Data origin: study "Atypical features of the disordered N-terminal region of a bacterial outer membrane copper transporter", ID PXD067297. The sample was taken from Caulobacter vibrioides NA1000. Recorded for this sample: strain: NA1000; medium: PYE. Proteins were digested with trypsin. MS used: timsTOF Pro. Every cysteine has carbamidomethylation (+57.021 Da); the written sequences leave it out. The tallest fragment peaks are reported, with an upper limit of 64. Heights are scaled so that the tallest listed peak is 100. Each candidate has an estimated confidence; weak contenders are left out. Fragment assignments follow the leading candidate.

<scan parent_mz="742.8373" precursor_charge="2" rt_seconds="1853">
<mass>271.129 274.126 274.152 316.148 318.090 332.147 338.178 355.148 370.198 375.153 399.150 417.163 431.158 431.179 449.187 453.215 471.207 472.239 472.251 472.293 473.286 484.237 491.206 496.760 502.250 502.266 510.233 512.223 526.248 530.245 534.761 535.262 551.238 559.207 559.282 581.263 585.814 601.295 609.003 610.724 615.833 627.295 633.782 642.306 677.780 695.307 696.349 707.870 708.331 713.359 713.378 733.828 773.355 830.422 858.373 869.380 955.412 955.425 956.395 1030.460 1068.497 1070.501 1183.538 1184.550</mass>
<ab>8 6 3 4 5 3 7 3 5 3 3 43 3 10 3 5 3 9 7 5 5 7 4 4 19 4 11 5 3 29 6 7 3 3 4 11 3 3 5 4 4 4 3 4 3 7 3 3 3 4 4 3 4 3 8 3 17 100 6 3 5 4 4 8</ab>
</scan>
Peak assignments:
- 955.43: y8
- 417.16: b4
- 530.25: b5
- 502.25: a5
- 581.26: y5
- 510.23: y4
- 858.37: y7
- 695.31: y6
- 338.18: y2
- 535.26: y9^2 iso1
- 534.76: y9^2
- 453.22: y3
- 1068.50: y9
- 1183.54: y10
- 627.30: b6
- 399.15: b4-H2O
- 526.25: y9-NH3^2
- 733.83: parent-H2O^2
Peptide call: SDVDLPYNAGDYR
Chance of being right: 99%
Not ruled out: n/a
PTMs: none | Monoisotopic mass: 1483.6579 Da | Precursor mass error: +1.4 ppm | Explained intensity: 57% | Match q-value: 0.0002 | Source protein: Polyprenyl-phosphate beta-D-glucosyltransferase (CCNA_02983, A0A0H3CC09) | Neutral mass: 1483.660 Da